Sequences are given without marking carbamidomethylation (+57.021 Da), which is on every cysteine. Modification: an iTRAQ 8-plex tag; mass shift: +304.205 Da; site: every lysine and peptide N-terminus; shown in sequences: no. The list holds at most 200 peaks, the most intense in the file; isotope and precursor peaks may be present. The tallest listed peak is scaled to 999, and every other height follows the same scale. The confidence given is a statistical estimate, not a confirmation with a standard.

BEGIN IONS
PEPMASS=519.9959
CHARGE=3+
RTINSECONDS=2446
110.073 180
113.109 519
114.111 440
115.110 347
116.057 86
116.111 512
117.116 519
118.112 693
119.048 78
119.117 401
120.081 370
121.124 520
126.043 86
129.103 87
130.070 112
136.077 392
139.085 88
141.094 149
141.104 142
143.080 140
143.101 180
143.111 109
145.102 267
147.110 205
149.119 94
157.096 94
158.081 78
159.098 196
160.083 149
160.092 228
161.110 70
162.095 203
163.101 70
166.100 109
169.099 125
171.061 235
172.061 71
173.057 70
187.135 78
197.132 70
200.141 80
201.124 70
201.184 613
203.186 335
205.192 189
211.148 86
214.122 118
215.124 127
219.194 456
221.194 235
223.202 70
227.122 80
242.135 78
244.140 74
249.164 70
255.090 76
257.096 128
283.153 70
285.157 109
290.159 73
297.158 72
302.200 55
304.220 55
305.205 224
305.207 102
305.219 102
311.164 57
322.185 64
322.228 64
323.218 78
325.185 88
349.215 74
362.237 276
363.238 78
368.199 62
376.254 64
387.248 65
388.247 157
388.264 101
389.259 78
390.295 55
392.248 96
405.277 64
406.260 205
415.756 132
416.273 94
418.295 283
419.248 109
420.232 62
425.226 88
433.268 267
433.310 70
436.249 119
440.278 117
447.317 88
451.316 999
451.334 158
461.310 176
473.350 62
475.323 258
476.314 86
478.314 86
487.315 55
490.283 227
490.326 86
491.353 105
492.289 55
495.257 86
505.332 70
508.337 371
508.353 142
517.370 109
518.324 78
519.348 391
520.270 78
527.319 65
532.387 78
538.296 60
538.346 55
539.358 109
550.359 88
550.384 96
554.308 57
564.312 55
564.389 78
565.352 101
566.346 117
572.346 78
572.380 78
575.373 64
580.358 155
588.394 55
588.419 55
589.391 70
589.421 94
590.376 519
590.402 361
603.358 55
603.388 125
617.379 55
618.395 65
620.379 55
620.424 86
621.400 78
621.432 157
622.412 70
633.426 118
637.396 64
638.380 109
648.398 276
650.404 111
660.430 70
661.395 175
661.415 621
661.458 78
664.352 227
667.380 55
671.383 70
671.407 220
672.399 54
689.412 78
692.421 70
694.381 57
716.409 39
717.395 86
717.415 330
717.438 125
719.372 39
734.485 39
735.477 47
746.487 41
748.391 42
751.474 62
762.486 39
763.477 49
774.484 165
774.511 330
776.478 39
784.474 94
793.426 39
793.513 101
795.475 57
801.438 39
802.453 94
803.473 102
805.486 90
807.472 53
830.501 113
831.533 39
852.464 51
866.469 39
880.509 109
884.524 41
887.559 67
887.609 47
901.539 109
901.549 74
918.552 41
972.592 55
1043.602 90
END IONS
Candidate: TIAALIYGK
How sure: 99%
Modifications: only the fixed ones; Calculated mass: 1556.9751 Da; Mass error: -5.9 ppm; Backbone bonds with an ion: 7 of 8; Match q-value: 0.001; Protein: DnaJ homolog subfamily C member 10 (Dnajc10, Q9DC23); Precursor neutral mass: 1556.966 Da; Order taken from the database: I2-A3
Fragment annotation: 451.316 y1, 118.112 reporter ion, 661.415 b4, 113.109 reporter ion, 117.116 reporter ion, 590.376 b3, 116.111 reporter ion, 114.111 reporter ion, 119.117 reporter ion, 136.077 Y immonium, 508.337 y2, 115.110 reporter ion, 774.511 b5, 671.407 y3, 406.260 b1, 491.353 a2, 784.474 y4, 490.326 y2-H2O

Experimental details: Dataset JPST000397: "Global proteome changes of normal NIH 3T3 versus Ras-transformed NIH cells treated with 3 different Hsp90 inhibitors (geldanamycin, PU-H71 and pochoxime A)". Material from Mus musculus was analysed. The sample: material: cultured fibroblast cells; time: 24 h treatment; medium: DMEM with 10% fetal bovine serum; mixed in run: normal NIH-3T3 and Ras-transformed NIH-3T3 cells treated with vehicle (DMSO), geldanamycin, PU-H71 or pochoxime A. The digesting enzyme was trypsin. The instrument in this experiment was TripleTOF 5600.